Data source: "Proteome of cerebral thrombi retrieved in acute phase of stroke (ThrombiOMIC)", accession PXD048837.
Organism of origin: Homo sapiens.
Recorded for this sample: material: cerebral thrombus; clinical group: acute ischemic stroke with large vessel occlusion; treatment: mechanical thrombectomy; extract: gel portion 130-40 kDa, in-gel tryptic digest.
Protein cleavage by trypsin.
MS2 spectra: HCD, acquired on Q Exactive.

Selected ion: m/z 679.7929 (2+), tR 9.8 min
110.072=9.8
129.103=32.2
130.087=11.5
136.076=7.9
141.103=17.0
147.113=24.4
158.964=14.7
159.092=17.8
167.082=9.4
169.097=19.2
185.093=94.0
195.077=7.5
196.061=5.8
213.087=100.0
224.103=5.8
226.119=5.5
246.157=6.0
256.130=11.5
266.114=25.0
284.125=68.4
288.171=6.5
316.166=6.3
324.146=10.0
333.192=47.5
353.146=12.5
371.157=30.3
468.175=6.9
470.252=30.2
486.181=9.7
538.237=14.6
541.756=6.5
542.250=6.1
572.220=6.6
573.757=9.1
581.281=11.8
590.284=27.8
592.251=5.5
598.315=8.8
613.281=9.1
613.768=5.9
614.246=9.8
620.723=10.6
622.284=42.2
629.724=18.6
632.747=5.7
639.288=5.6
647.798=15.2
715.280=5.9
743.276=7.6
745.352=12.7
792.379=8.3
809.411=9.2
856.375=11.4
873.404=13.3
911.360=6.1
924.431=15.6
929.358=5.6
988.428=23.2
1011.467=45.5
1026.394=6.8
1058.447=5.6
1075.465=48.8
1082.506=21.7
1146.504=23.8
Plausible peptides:
1. DPASDQM[+15.9949]QHWK - 0.99
Mods: oxidation on M7
Chemical formula: C57H83N17O20S
Precursor error: -0.6 ppm
Intensity explained: 87%
Bond coverage: 10 of 10
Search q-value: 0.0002
Source protein: Catalase (CAT, P04040)
Measured neutral mass: 1357.571 Da
Matched peaks: H immonium = 110.072 | y1-H2O = 129.103 | y1-NH3 = 130.087 | int(PA-CO) = 141.103 | y1 = 147.113 | W immonium = 159.092 | int(PA) = 169.097 | a2 = 185.093 | b2-H2O = 195.077 | b2 = 213.087 | a3 = 256.130 | b3-H2O = 266.114 | b3 = 284.125 | y2-NH3 = 316.166 | int(HW) = 324.146 | y2 = 333.192 | b4-H2O = 353.146 | b4 = 371.157 | b5-H2O = 468.175 | y3 = 470.252 | b5 = 486.181 | y8^2 = 538.237 | y9-CH4SO^2 = 541.756 | y9^2 = 573.757 | y4-NH3 = 581.281 | y10-CH4SO^2 = 590.284 | y4 = 598.315 | y10-H2O^2 = 613.281 | y10-NH3^2 = 613.768 | b6 = 614.246 | y10^2 = 622.284 | precursor-CH4SO^2 = 647.798 | b7-H2O = 743.276 | y5 = 745.352 | y6-CH4SO = 809.411 | y6-NH3 = 856.375 | y6 = 873.404 | y7-CH4SO = 924.431 | y7 = 988.428 | y8-CH4SO = 1011.467 | b9 = 1026.394 | y8-NH3 = 1058.447 | y8 = 1075.465 | y9-CH4SO = 1082.506 | y9 = 1146.504